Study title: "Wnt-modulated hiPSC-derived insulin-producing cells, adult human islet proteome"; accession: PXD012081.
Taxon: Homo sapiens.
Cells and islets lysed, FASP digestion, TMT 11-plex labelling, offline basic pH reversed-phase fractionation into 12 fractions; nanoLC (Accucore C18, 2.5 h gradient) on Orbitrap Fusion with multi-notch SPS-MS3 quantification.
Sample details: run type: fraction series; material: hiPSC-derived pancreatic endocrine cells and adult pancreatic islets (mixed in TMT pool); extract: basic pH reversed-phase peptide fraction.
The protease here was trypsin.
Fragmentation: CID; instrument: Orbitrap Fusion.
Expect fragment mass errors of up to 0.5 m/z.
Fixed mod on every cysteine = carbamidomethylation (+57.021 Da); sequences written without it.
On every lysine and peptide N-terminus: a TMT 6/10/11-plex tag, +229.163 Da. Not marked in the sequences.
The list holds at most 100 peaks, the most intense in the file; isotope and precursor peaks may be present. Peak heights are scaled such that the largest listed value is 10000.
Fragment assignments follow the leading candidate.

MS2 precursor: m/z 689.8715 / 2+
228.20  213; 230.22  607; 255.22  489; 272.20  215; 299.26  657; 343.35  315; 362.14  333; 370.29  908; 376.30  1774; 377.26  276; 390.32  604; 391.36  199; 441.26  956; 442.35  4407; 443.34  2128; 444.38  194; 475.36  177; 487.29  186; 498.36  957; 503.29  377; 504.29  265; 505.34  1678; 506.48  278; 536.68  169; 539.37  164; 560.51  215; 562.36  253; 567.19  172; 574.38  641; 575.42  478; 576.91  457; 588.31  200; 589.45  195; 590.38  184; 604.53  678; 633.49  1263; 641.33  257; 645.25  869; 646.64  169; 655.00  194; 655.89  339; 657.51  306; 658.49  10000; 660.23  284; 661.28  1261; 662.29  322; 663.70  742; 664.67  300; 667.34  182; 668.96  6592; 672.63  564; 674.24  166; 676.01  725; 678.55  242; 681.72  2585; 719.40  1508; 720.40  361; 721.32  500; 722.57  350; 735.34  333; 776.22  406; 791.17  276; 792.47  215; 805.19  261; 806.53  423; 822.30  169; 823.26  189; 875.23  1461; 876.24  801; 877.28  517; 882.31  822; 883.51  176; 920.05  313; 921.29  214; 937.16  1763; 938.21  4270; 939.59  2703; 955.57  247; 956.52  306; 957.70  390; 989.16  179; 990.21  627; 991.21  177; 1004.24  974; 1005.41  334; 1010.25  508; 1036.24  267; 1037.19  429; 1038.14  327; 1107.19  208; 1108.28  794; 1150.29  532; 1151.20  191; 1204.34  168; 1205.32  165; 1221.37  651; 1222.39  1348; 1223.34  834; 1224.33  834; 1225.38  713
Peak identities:
y2	272.20
y3	343.35
a1	362.14
b1	390.32
b1 M+1	391.36
y4	442.35
b2	503.29
b3	574.38
y6-17	641.33
y6	658.49
precursor-17^2	681.72
b4	721.32
Interpretation: CLAFTDVAPR (0.99)
Precursor error: +0.5 ppm | Share of listed intensity explained: 26% | Bond coverage: 7 of 9 | Protein: Diamine oxidase [copper-containing] (AOC1, P19801) | Species: Homo sapiens | Order not fixed by the main ion series: T5-D6, P9-R10